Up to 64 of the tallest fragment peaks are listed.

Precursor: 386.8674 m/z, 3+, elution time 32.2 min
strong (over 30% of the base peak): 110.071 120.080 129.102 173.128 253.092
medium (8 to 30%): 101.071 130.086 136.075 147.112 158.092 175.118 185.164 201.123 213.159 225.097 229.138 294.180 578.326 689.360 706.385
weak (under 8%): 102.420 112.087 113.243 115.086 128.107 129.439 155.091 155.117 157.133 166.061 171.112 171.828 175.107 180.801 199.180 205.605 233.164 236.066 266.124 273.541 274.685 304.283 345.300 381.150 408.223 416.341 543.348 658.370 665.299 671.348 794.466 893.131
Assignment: SLDHQGINFK
Confidence: highly likely
Alternatives: none in contention
Formula: C51H79N15O16 | Calculated mass: 1157.5829 Da | Precursor mass error: -2.2 ppm | Intensity explained: 63% | Cleavages seen: 6 of 9 | Order taken from the database: S1-L2, D3-H4, G6-I7
Ions assigned: {"a2": 173.128, "F immonium": 120.080, "y1-H2O": 129.102, "internal DH": 253.092, "H immonium": 110.071, "y1": 147.112, "y1-NH3": 130.086, "y5": 578.326, "y2": 294.180, "b2": 201.123, "internal DH-CO": 225.097, "y6-NH3": 689.360, "Q immonium": 101.071, "y6": 706.385, "y3": 408.223, "internal HQ": 266.124, "internal GI": 171.112, "internal DHQ": 381.150}

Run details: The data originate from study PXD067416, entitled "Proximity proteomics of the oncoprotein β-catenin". The biological source of the sample is Homo sapiens. Experimental condition: strain: HEK293T; material: cells, streptavidin pull-down of biotinylated proteins; treatment: biotin; dose: 500 µM biotin; time: 3 h biotin labelling; medium: DMEM with 10% fetal bovine serum. The peptides come from proteins digested with trypsin. How were the spectra acquired? On LTQ Orbitrap Velos, using HCD.